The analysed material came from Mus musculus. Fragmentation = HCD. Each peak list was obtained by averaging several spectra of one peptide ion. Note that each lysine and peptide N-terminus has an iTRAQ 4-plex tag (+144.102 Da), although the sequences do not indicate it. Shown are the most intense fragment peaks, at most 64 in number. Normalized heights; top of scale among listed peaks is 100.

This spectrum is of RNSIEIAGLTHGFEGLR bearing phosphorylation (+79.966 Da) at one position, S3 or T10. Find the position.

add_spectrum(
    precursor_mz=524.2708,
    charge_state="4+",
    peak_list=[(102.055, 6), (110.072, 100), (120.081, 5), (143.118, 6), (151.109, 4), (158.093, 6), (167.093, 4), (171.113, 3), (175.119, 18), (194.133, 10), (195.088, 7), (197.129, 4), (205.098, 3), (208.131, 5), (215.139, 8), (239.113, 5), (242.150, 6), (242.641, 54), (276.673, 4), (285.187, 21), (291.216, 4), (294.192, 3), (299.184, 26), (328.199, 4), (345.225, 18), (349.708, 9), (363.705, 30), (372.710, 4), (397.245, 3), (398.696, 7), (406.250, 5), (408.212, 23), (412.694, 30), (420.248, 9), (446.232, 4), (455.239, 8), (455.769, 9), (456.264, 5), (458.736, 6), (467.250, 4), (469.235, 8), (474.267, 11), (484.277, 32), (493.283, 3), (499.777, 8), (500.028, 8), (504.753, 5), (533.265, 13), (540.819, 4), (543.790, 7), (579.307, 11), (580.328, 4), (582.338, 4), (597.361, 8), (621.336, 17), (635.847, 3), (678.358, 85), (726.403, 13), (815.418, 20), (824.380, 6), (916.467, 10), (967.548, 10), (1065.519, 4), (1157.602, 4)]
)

Checked against b5^2 at 412.694, b8^2 at 533.265 and y11^2 at 579.307: S3 fits, no fit for T10. The peptide is RNS(ph)IEIAGLTHGFEGLR; the site is S3.

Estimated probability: 99%
Fragment annotation:
mz,ion
102.055,E immonium
110.072,H immonium
120.081,F immonium
143.118,int. GL-28
151.109,b1^2
158.093,y1-17
167.093,int. HG-28
171.113,int. GL
175.119,y1
195.088,int. HG
197.129,int. LT-18
205.098,int. GF
208.131,b2^2
215.139,int. LT
239.113,int. TH
242.150,int. IAG
242.641,b3-98^2
299.184,b4-98^2
328.199,y3-17
345.225,y3
363.705,b5-98^2
397.245,b2-18
408.212,y7^2
412.694,b5^2
420.248,b6-98^2
455.769,b7-98^2
456.264,y4-18
458.736,y8^2
467.250,y13^3
469.235,b6^2
474.267,y4
484.277,b3-98
499.777,prec-98^4
500.028,prec-98^4 isotope
504.753,b7^2
533.265,b8^2
540.819,b9-98^2
543.790,y10^2
579.307,y11^2
597.361,b4-98
621.336,y5
635.847,y12^2
678.358,y6
726.403,b5-98
815.418,y7
824.380,b5
916.467,y8
967.548,b8-98
1065.519,b8
1157.602,y11